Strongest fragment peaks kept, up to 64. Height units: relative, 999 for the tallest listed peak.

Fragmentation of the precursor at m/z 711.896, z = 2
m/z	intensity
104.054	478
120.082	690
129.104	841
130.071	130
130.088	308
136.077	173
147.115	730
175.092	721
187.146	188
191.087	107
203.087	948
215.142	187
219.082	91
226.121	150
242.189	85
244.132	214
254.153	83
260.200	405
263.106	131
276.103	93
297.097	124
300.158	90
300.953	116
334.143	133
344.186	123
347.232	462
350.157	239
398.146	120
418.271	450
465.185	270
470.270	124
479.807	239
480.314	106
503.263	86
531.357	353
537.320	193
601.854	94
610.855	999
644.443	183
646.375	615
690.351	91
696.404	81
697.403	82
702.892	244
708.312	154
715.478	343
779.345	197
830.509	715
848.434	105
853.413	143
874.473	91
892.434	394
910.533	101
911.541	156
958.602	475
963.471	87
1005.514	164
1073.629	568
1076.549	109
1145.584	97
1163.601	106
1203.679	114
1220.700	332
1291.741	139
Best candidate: MAFDKDAIIASLK 99%
Molecular formula: C64H107N15O19S
Share of listed intensity explained: 83%
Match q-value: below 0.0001
Precursor neutral mass: 1421.777 Da
Order taken from the database: none
What each peak is: 147.115 y1, 260.200 y2, 347.232 y3, 418.271 y4, 531.357 y5, 644.443 y6, 715.478 y7, 830.509 y8, 958.602 y9, 479.807 y9 2+, 1073.629 y10, 537.320 y10 2+, 1220.700 y11, 610.855 y11 2+, 1291.741 y12, 646.375 y12 2+, 203.087 b2, 350.157 b3, 465.185 b4, 708.312 b6, 779.345 b7, 892.434 b8, 1005.514 b9, 503.263 b9 2+, 1076.549 b10, 1163.601 b11, 129.104 y1-H2O, 130.088 y1-NH3, 242.189 y2-H2O, 1203.679 y11-NH3, 601.854 y11-H2O 2+, 1145.584 b11-H2O, 175.092 a2, 702.892 precursor-H2O 2+, 244.132 DK internal, 263.106 FD internal, 300.158 DAI internal, 334.143 AFD internal, 104.054 immonium M, 120.082 immonium F

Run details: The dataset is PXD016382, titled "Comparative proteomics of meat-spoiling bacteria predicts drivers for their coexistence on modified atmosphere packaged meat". Digestion: trypsin. Spectra were recorded on Q Exactive HF-X using HCD fragmentation.